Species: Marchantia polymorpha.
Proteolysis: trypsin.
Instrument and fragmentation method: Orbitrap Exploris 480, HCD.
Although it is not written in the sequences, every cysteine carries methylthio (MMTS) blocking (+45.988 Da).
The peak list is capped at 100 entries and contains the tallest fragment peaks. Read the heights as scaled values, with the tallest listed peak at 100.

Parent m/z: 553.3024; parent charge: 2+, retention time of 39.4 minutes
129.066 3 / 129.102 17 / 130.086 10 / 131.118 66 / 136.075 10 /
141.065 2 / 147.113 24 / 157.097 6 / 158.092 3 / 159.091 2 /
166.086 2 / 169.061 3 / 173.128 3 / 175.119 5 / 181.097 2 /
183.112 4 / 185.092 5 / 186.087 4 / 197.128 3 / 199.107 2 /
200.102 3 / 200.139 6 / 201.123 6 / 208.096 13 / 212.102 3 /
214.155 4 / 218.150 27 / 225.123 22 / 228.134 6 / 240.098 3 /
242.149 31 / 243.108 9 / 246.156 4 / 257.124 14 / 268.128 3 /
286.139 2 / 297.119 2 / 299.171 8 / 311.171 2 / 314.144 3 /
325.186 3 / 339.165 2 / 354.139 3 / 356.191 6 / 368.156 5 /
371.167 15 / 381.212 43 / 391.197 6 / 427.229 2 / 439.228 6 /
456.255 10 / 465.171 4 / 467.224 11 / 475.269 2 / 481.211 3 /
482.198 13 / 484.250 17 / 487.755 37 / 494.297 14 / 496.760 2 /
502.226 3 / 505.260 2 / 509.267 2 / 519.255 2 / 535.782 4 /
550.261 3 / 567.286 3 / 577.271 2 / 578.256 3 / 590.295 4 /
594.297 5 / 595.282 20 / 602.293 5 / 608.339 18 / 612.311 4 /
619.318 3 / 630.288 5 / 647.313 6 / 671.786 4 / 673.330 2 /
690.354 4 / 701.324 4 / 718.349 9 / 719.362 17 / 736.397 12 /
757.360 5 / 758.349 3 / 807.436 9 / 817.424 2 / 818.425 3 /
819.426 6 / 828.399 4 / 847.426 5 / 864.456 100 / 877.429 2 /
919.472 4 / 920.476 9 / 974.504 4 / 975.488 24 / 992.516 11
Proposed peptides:
1. IQGAQNIYAK (99%)
PTMs: none; Molecular formula: C49H80N14O15; Observed mass: 1104.590 Da
Peaks accounted for: 147.113 -> y1, 218.150 -> y2, 381.212 -> y3, 494.297 -> y4, 608.339 -> y5, 736.397 -> y6, 807.436 -> y7, 864.456 -> y8, 992.516 -> y9, 496.760 -> y9^2, 242.149 -> b2, 299.171 -> b3, 612.311 -> b6, 129.102 -> y1-H2O, 130.086 -> y1-NH3, 200.139 -> y2-H2O, 201.123 -> y2-NH3, 847.426 -> y8-NH3, 975.488 -> y9-NH3, 225.123 -> b2-NH3, 594.297 -> b6-H2O, 595.282 -> b6-NH3, 214.155 -> a2, 129.066 -> internal GA, 158.092 -> internal QG-CO, 186.087 -> internal QG, 200.102 -> internal AQ, 228.134 -> internal NI, 243.108 -> internal QN, 257.124 -> internal QGA, 314.144 -> internal AQN, 356.191 -> internal QNI, 371.167 -> internal GAQN, 391.197 -> internal NIY, 427.229 -> internal AQNI, 519.255 -> internal QNIY, 136.075 -> imm(Y)